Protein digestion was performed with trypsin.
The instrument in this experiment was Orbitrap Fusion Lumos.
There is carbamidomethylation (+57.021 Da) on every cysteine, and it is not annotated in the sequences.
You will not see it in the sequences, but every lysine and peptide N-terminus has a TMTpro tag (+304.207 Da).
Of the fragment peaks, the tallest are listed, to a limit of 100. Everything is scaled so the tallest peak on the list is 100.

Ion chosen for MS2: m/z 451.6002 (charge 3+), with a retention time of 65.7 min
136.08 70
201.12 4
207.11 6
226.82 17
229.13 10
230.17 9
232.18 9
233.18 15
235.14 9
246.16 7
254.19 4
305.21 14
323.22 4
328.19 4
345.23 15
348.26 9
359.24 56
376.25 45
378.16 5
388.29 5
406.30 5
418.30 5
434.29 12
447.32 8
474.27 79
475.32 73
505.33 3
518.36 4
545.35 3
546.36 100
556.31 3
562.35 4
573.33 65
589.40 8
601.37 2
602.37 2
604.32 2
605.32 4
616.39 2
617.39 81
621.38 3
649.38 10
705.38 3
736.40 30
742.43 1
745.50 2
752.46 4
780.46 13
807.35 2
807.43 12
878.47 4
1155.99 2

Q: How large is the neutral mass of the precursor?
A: In daltons, 1351.779, from (m/z − 1.00728) × 3.

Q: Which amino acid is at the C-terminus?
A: Arginine, R.

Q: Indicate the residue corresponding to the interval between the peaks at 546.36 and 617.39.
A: It works out to 71.03, which fits alanine (A) (residue mass 71.04).

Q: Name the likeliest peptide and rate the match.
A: AVAAYVDIAR (0.99)

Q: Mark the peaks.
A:
imm(Y): 136.08
y2-NH3: 229.13
y2: 246.16
intact tag: 305.21
internal-VDI: 328.19
a1: 348.26
y3: 359.24
b1: 376.25
internal-YVD: 378.16
a2: 447.32
y4: 474.27
b2: 475.32
a3: 518.36
b3: 546.36
y5-NH3: 556.31
y5: 573.33
a4: 589.40
b4: 617.39
y6: 736.40
a5: 752.46
b5: 780.46
y7: 807.43
y8: 878.47

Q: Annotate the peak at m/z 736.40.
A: The identity of the m/z 736.40 peak is y6: the last 6 residues (YVDIAR), charge 1+.

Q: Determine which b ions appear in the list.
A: b1, b2, b3, b4 and b5.

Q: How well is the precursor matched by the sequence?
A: Expected m/z 451.6001; deviation +0.2 ppm.

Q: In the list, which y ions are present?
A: y2, y3, y4, y5, y6, y7 and y8.